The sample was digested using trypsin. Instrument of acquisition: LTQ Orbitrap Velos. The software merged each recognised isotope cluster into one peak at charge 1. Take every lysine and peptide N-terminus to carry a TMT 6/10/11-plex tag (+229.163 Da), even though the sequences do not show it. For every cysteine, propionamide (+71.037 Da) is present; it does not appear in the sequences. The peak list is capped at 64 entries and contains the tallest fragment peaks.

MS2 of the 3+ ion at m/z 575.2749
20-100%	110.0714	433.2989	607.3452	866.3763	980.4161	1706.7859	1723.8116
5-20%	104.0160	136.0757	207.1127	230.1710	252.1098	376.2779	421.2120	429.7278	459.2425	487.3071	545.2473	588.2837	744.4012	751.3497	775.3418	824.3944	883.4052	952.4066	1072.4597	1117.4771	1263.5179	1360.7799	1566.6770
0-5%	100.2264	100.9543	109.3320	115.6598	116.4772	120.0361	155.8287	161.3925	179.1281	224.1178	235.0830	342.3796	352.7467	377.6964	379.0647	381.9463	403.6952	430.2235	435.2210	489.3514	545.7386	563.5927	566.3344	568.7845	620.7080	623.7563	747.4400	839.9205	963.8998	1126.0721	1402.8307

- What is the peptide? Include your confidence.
  GGDEYDNHCGK
Reliability: confident
Could also be: none

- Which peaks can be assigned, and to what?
  - Imm-H, 110.0714
- Imm-Y, 136.0757
- tag ion, 230.1710
- int. NH, 252.1098
- y(1), 376.2779
- y(5)-NH3++, 421.2120
- y(5)++, 429.7278
- y(2), 433.2989
- b(3), 459.2425
- b(4), 588.2837
- y(3), 607.3452
- y(4), 744.4012
- b(5), 751.3497
- b(6), 866.3763
- b(7), 980.4161
- b(8), 1117.4771
- parent, 1723.8116